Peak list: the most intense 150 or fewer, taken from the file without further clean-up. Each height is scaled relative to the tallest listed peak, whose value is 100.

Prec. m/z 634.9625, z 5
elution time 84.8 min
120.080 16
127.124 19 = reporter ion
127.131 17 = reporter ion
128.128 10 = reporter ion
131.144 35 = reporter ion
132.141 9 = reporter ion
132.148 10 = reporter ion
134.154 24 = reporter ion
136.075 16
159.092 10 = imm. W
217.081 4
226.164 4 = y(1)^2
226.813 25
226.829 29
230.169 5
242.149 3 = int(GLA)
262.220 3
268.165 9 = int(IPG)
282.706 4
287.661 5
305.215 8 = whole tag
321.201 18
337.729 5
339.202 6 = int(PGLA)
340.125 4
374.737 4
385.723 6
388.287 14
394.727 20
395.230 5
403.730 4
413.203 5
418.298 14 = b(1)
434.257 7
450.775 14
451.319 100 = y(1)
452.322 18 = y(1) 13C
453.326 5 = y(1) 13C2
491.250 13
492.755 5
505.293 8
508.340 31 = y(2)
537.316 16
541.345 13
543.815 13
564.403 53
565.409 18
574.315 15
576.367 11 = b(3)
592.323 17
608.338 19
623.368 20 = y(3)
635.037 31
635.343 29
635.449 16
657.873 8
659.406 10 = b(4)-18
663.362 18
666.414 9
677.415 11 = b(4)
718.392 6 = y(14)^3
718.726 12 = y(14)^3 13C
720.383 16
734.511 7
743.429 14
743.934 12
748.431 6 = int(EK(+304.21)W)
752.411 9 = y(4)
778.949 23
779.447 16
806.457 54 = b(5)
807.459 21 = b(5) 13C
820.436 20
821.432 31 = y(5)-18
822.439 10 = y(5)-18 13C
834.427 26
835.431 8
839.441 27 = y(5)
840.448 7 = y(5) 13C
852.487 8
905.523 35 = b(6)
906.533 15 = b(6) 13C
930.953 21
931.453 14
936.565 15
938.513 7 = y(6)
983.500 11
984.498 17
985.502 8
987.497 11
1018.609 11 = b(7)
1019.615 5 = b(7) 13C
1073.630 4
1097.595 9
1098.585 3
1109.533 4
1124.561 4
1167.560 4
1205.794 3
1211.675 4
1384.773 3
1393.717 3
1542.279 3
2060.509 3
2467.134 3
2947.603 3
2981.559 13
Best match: (+304.21)-IGTTEVIPGLAEK(+304.21)WEVSEDGK(+304.21) [almost certain, 99%]
Modified residues: a TMTpro tag on the N-terminus, a TMTpro tag on K13 and a TMTpro tag on K21 | Order not fixed by the main ion series: G2-T3, P8-E15
Likely also present: (+304.21)-EASAGNFADLLAHSDGLIK(+304.21)/4 at m/z 635.10, with b(2) 505.293, y(2) 564.403, b(3) 592.323, b(4) 663.362, b(5) 720.383, y(4) 734.511, b(6) 834.427, y(6) 936.565, y(7) 1073.630, b(9) 1167.560

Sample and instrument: Proteins were cut into peptides with trypsin. The mass spectrometer was Orbitrap Fusion Lumos.